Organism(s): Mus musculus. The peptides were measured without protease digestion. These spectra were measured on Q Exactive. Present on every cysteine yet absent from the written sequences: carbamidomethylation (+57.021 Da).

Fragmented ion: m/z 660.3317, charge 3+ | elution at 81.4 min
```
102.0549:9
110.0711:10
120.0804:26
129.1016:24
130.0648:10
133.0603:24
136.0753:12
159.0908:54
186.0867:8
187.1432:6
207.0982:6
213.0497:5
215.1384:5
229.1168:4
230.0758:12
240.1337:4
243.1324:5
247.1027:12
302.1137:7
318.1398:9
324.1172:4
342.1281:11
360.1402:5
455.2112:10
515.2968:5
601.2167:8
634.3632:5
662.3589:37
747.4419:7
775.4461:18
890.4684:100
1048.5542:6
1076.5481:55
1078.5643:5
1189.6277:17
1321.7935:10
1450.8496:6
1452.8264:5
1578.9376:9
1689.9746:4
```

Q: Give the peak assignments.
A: 133.0603 [y1] | 247.1027 [y2] | 318.1398 [y3] | 515.2968 [b5] | 662.3589 [b6] | 775.4461 [b7] | 890.4684 [b8] | 1076.5481 [b9] | 1189.6277 [b10] | 230.0758 [y2-NH3] | 634.3632 [a6] | 1048.5542 [a9] | 186.0867 [internal-AN] | 187.1432 [internal-TI-CO] | 215.1384 [internal-TI] | 229.1168 [internal-ID] | 243.1324 [internal-IE] | 302.1137 [internal-DW] | 342.1281 [internal-EET-H2O] | 360.1402 [internal-EET] | 102.0549 [Imm-E] | 120.0804 [Imm-F] | 159.0908 [Imm-W]

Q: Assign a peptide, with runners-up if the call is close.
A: TRVSAFIDWIEETIANN
Confidence: confident, 99%